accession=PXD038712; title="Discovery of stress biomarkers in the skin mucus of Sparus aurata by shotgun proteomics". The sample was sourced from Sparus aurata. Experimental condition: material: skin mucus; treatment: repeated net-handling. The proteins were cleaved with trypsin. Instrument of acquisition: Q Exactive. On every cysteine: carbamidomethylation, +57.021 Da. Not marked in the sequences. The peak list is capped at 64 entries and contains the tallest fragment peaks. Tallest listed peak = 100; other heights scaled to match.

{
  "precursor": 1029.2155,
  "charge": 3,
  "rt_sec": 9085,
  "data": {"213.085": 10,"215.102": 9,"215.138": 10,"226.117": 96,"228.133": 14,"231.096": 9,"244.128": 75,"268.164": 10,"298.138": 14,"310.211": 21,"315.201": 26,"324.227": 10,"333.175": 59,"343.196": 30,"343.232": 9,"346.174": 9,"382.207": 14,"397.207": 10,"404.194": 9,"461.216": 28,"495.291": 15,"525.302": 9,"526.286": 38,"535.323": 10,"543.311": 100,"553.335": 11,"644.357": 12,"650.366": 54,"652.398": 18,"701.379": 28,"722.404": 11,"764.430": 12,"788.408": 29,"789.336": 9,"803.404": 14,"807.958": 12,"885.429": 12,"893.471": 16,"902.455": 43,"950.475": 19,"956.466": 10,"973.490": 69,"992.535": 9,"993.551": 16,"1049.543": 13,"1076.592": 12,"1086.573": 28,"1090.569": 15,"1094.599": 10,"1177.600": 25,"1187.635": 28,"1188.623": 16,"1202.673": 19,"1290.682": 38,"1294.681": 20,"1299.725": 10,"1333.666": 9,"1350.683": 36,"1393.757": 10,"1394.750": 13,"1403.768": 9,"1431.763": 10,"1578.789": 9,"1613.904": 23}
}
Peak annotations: 543.311 (y5), 226.117 (b3-H2O), 244.128 (b3), 973.490 (y10), 333.175 (y3), 902.455 (y9), 526.286 (y5-NH3), 1350.683 (y13), 343.196 (b4), 788.408 (y8), 1086.573 (y11), 701.379 (y7), 315.201 (a4), 310.211 (int(VPL)), 652.398 (b7), 644.357 (y6), 885.429 (y9-NH3), 553.335 (b6), 535.323 (b6-H2O), 213.085 (int(DP)), 397.207 (int(PLGE)), 268.164 (int(PLG)), 215.138 (int(TL)), 956.466 (y10-NH3), 1578.789 (y15), 1333.666 (y13-NH3), 525.302 (y5-H2O)
First choice: GSVVPLVTDPVSIATAEVYTLANSGTPLGEK
Match probability: 0.99
Precursor error: +0.5 ppm
Backbone bonds with an ion: 14 of 30
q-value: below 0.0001
Protein match: FAD synthase (FLAD1, A0A671W929)
Protein's organism: Sparus aurata
Observed mass: 3084.625 Da
Residues the ladder does not order: G1-V3, P5-L6, T8-A16, E17-V18, Y19-T20, P27-L28, G29-K31
Likely interfering peptide: DVTEPLILQVFTQIGPCK, charge 2, m/z 1029.55; its peaks: 215.102 (b2), 404.194 (y3), 461.216 (y4), 803.404 (y7), 950.475 (y8), 1049.543 (y9), 1177.600 (y10), 1290.682 (y11), 1403.768 (y12), 1613.904 (y14)